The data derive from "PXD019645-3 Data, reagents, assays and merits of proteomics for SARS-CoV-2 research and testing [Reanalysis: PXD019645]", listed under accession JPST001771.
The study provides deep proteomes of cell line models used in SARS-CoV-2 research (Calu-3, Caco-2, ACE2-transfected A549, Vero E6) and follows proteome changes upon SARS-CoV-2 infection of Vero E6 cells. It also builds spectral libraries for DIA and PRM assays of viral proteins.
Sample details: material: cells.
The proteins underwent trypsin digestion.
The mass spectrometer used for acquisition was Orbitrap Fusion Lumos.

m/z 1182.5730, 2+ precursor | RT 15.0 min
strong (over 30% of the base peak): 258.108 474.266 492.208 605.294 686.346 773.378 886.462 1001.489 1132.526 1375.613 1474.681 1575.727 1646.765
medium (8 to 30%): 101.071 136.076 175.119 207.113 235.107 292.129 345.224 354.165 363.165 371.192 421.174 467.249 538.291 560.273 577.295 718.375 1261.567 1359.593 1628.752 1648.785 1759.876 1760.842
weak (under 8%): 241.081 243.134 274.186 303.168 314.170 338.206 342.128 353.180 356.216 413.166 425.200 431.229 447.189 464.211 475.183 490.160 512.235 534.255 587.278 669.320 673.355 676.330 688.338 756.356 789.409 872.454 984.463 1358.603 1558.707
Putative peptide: AYQELLATVNEMDISPDEAVR
Est. probability: 99%
Modifications: none | Molecular formula: C101H162N26O37S | Calculated monoisotopic mass: 2363.1315 Da | Matched intensity: 88% | Backbone bonds with an ion: 18 of 20 | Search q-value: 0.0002 | Observed mass: 2363.131 Da
Fragment assignments: 101.07 is Imm-Q | 136.08 is Imm-Y | 175.12 is y1 | 207.11 is a2 | 235.11 is b2 | 243.13 is internal EL | 258.11 is internal QE | 274.19 is y2 | 292.13 is internal YQ | 338.21 is internal ELL-H2O | 342.13 is internal PDE | 345.22 is y3 | 353.18 is internal QEL-H2O | 356.22 is internal ELL | 363.17 is b3 | 371.19 is internal QEL | 413.17 is internal PDEA | 421.17 is internal YQE | 447.19 is internal MDIS | 464.21 is a4 | 474.27 is y4 | 475.18 is b4-NH3 | 490.16 is internal NEMD | 492.21 is b4 | 512.24 is internal PDEAV | 534.26 is internal YQEL | 577.30 is a5 | 587.28 is b5-H2O | 605.29 is b5 | 669.32 is y6-NH3 | 686.35 is y6 | 718.38 is b6 | 756.36 is y7-NH3 | 773.38 is y7 | 789.41 is b7 | 872.45 is b8-H2O | 886.46 is y8 | 984.46 is y9-NH3 | 1001.49 is y9 | 1132.53 is y10 | 1261.57 is y11 | 1375.61 is y12 | 1474.68 is y13 | 1558.71 is y14-NH3 | 1575.73 is y14 | 1628.75 is y15-H2O | 1646.77 is y15